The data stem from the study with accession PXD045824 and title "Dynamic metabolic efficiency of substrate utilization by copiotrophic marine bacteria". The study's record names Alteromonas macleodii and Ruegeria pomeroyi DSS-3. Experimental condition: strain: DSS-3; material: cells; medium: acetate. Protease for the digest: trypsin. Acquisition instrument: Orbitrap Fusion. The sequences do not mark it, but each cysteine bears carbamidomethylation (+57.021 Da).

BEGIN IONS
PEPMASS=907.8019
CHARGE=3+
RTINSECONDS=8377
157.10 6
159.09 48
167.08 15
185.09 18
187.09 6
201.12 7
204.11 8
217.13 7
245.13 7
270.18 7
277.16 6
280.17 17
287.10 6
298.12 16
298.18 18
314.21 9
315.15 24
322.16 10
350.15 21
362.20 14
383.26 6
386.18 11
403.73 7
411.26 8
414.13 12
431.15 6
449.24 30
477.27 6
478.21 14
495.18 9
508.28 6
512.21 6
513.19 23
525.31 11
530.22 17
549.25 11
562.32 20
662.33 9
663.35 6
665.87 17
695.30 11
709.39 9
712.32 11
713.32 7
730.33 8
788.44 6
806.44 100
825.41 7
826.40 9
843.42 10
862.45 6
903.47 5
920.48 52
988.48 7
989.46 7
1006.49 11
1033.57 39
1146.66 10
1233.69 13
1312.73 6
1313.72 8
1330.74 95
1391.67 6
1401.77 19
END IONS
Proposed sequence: GSDGNVSIIYWQAPSILNPFLSGGTK (prob. 0.99)
PTMs: none
Matched intensity: 91%
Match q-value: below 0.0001
Source protein: Peptide/opine/nickel uptake family ABC transporter, periplasmic substrate-binding protein (SPO2814, Q5LPN4)
Precursor neutral mass: 2720.384 Da
Peaks accounted for: 157.10 [int PS-CO] | 159.09 [immonium W] | 167.08 [int PS-H2O] | 185.09 [int PS] | 201.12 [int SI] | 217.13 [int PF-CO] | 245.13 [int PF] | 277.16 [int IY] | 280.17 [int PSI-H2O] | 287.10 [int DGN] | 298.18 [int PSI] | 314.21 [int SII] | 315.15 [int WQ] | 322.16 [int YW-CO] | 350.15 [int YW] | 362.20 [y4] | 386.18 [int WQA] | 403.73 [y8^2+] | 411.26 [int PSIL] | 414.13 [b5-NH3] | 431.15 [b5] | 449.24 [y5] | 477.27 [int SIIY] | 478.21 [int YWQ] | 508.28 [y10-H2O^2+] | 512.21 [b6-H2O] | 513.19 [b6-NH3] | 525.31 [int PSILN] | 530.22 [b6] | 549.25 [int YWQA] | 562.32 [y6] | 665.87 [y13^2+] | 709.39 [y7] | 712.32 [b8-H2O] | 713.32 [b8-NH3] | 730.33 [b8] | 788.44 [y8-H2O] | 806.44 [y8] | 825.41 [b9-H2O] | 826.40 [b9-NH3] | 843.42 [b9] | 920.48 [y9] | 988.48 [b10-H2O] | 989.46 [b10-NH3] | 1006.49 [b10] | 1033.57 [y10] | 1146.66 [y11] | 1233.69 [y12] | 1312.73 [y13-H2O] | 1313.72 [y13-NH3] | 1330.74 [y13] | 1391.67 [b13] | 1401.77 [y14]